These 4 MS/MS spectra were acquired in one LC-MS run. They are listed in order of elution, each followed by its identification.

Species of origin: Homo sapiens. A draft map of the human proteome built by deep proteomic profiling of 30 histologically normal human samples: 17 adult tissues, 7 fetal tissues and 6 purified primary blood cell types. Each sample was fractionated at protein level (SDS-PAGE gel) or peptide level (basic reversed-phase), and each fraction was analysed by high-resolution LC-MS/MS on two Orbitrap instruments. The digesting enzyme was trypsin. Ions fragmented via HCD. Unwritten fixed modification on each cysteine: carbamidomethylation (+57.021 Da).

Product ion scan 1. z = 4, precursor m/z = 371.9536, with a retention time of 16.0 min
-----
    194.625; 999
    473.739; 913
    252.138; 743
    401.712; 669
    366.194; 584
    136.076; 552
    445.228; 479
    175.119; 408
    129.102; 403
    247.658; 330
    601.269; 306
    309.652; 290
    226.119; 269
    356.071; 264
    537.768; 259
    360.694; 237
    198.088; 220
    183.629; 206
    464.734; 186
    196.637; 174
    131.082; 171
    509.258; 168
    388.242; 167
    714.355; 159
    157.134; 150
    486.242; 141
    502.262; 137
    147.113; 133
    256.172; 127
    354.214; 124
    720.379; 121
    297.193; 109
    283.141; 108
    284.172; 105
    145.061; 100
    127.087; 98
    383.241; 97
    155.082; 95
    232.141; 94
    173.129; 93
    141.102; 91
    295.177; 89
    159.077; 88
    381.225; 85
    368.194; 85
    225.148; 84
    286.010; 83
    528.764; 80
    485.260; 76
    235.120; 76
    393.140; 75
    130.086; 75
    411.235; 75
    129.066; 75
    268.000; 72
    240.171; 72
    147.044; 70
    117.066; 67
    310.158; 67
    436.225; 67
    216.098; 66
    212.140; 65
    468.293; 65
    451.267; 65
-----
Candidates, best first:
#1 KKGPGAGSALDDGRR - high
Modified residues: none
Monoisotopic mass: 1483.7855 Da
Intensity explained: 69%
Residues the ladder does not order: G3-P4, G13-R14
Fragment matches: 175.119: y1; 388.242: y3; 194.625: y3²⁺; 130.086: y3³⁺; 252.138: y4²⁺; 309.652: y5²⁺; 366.194: y6²⁺; 401.712: y7²⁺; 445.228: y8²⁺; 473.739: y9²⁺; 509.258: y10²⁺; 537.768: y11²⁺; 129.102: b2²⁺; 468.293: b5; 485.260: y4-H2O; 486.242: y4-NH3; 601.269: y5-NH3; 714.355: y6-NH3; 436.225: y8-H2O²⁺; 464.734: y9-H2O²⁺; 528.764: y11-H2O²⁺; 240.171: b2-NH3; 297.193: b3-NH3; 451.267: b5-NH3; 117.066: GS-CO internal; 127.087: GP-CO internal; 129.066: GA internal; 131.082: SA-CO internal; 145.061: GS internal; 155.082: GP internal; 159.077: SA internal; 198.088: AGS-H2O internal; 216.098: AGS internal; 226.119: PGA internal; 283.141: GPGA internal

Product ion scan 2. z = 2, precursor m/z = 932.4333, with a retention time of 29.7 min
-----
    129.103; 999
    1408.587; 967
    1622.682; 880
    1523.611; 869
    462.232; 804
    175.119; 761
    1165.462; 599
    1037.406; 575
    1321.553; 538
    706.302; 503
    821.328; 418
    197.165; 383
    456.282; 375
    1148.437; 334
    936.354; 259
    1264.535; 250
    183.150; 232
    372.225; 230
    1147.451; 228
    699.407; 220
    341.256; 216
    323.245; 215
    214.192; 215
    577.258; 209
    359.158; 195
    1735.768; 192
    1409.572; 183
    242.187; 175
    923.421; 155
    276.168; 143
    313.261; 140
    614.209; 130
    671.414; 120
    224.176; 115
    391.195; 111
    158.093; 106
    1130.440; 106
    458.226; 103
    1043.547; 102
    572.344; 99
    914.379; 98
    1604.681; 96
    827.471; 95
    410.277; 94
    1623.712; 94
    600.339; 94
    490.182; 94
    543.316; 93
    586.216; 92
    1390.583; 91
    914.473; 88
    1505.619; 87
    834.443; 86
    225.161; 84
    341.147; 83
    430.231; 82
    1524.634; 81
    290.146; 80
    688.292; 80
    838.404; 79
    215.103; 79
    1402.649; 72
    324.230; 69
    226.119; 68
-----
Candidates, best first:
#1 KIVDSGVQTDDEDATDR - high
Modified residues: none
Monoisotopic mass: 1862.8494 Da
Intensity explained: 77%
Residues the ladder does not order: none
Fragment matches: 175.119: y1; 290.146: y2; 391.195: y3; 462.232: y4; 577.258: y5; 706.302: y6; 821.328: y7; 936.354: y8; 1037.406: y9; 1165.462: y10; 1264.535: y11; 1321.553: y12; 1408.587: y13; 1523.611: y14; 1622.682: y15; 1735.768: y16; 242.187: b2; 341.256: b3; 456.282: b4; 543.316: b5; 600.339: b6; 699.407: b7; 827.471: b8; 1043.547: b10; 1402.649: b13; 158.093: y1-NH3; 688.292: y6-H2O; 1147.451: y10-H2O; 1148.437: y10-NH3; 1390.583: y13-H2O; 1604.681: y15-H2O; 224.176: b2-H2O; 225.161: b2-NH3; 323.245: b3-H2O; 324.230: b3-NH3; 214.192: a2; 313.261: a3; 572.344: a6; 671.414: a7; 923.421: precursor-H2O²⁺; 215.103: VD internal; 359.158: VDSG internal

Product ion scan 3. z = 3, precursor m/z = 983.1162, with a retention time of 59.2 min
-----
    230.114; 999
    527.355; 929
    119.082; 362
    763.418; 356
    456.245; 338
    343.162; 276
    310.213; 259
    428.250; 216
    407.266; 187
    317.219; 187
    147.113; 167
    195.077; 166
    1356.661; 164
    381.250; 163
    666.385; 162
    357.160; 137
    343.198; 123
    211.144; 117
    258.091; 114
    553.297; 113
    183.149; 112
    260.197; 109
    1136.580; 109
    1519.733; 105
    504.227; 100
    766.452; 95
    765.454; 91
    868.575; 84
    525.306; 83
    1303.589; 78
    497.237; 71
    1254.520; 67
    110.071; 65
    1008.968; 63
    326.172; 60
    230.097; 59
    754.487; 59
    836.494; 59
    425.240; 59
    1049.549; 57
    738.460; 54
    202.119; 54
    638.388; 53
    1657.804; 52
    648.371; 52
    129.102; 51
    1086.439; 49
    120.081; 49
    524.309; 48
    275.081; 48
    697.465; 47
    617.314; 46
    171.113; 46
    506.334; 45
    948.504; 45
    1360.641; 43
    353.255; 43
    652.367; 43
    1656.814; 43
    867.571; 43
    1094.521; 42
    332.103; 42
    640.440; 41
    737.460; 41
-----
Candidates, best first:
#1 TQLGNCSGIGDSTHYGYSTGQPCVFIK - high
Modified residues: only the fixed ones
Monoisotopic mass: 2946.3276 Da
Intensity explained: 42%
Residues the ladder does not order: T1-Q2, G4-I9, G10-H14, G16-Y17, G20-Q21, P22-C23
Fragment matches: 147.113: y1; 260.197: y2; 407.266: y3; 506.334: y4; 763.418: y6; 948.504: y8; 1049.549: y9; 1136.580: y10; 1356.661: y12; 1519.733: y13; 1008.968: y18²⁺; 230.114: b2; 343.198: b3; 129.102: y1-H2O; 326.172: b3-NH3; 497.237: b5-NH3; 202.119: a2; 332.103: GNC internal; 343.162: GIGD internal; 357.160: PCV internal; 504.227: PCVF internal; 617.314: PCVFI internal; 110.071: imm H; 120.081: imm F

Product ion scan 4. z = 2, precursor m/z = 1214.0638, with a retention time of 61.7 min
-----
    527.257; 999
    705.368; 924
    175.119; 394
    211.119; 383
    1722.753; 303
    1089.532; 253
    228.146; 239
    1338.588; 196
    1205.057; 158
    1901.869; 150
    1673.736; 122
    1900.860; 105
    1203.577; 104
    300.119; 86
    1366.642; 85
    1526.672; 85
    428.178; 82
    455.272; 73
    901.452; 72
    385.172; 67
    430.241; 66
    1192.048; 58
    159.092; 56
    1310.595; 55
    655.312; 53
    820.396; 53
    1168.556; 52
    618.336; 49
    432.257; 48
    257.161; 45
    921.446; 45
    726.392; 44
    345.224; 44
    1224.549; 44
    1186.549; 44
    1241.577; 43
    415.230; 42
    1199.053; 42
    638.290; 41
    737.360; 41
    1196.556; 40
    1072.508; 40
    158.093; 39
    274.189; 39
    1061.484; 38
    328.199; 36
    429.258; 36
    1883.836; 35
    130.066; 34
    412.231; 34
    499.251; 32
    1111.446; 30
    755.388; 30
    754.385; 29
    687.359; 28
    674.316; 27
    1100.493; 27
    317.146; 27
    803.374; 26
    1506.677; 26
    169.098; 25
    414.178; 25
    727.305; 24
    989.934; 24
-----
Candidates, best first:
#1 ARPSDQVFCYNPATDSWSAVR - high
Modified residues: only the fixed ones
Monoisotopic mass: 2426.1073 Da
Intensity explained: 91%
Residues the ladder does not order: A1-R2, P3-S4, P12-A13
Fragment matches: 175.119: y1; 274.189: y2; 345.224: y3; 432.257: y4; 618.336: y5; 705.368: y6; 820.396: y7; 921.446: y8; 1089.532: y10; 1203.577: y11; 1366.642: y12; 1526.672: y13; 1673.736: y14; 1900.860: y16; 1100.493: y19²⁺; 228.146: b2; 412.231: b4; 527.257: b5; 655.312: b6; 754.385: b7; 901.452: b8; 1061.484: b9; 1224.549: b10; 1338.588: b11; 1506.677: b13; 1722.753: b15; 158.093: y1-NH3; 257.161: y2-NH3; 328.199: y3-NH3; 415.230: y4-NH3; 687.359: y6-H2O; 803.374: y7-NH3; 1072.508: y10-NH3; 1186.549: y11-NH3; 1883.836: y16-NH3; 211.119: b2-NH3; 638.290: b6-NH3; 737.360: b7-NH3; 726.392: a7; 1196.556: a10; 1310.595: a11; 1205.057: precursor-H2O²⁺; 169.098: PA internal; 300.119: PSD internal; 385.172: PATD internal; 428.178: PSDQ internal; 674.316: PSDQVF internal; 159.092: imm W; 1901.869: y16 M+1